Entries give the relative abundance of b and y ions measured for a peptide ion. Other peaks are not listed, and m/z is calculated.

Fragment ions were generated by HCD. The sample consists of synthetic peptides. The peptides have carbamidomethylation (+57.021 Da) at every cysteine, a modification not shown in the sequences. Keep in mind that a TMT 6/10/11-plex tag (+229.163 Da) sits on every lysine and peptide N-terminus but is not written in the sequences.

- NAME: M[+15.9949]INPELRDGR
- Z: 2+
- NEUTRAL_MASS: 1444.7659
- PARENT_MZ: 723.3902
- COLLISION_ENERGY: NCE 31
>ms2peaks
175.119: 12 y1
232.140: 100 y2
347.167: 32 y3
377.206: 6 b1
490.290: 4 b2
604.333: 15 b3
607.824: 4 b8++
616.353: 14 y5
636.334: 7 b9++
830.428: 8 b5
842.448: 8 y7
943.512: 3 b6
956.491: 4 y8
1069.575: 5 y9
1099.613: 6 b7
1214.640: 33 b8
1271.661: 3 b9

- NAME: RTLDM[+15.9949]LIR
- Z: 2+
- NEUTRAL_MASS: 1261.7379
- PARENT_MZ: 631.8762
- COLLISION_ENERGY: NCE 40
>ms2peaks
175.119: 100 y1
288.203: 7 y2
358.219: 42 b4++
386.271: 16 b1
401.287: 9 y3
431.736: 6 b5++
487.319: 3 b2
488.278: 2 b6++
548.323: 7 y4
715.430: 78 b4
862.465: 2 b5
877.481: 2 y7
975.549: 2 b6

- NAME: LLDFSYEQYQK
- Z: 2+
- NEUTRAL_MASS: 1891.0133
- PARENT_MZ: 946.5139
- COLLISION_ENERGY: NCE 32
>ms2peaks
343.254: 48 b1
376.276: 37 y1
456.338: 27 b2
504.334: 28 y2
571.365: 100 b3
667.398: 27 y3
718.434: 19 b4
795.456: 24 y4
805.466: 20 b5
924.499: 21 y5
968.529: 13 b6
1087.562: 15 y6
1097.572: 25 b7
1174.594: 21 y7
1225.630: 21 b8
1321.663: 42 y8
1388.694: 11 b9
1436.690: 21 y9
1516.752: 9 b10
1549.774: 20 y10

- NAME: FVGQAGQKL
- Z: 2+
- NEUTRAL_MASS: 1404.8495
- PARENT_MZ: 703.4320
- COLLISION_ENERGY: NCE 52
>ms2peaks
377.239: 100 b1
476.307: 21 b2
489.360: 10 y2
533.328: 20 b3
617.418: 2 y3
661.387: 14 b4
674.440: 4 y4
732.424: 4 b5
745.477: 2 y5
789.446: 3 b6
917.504: 1 b7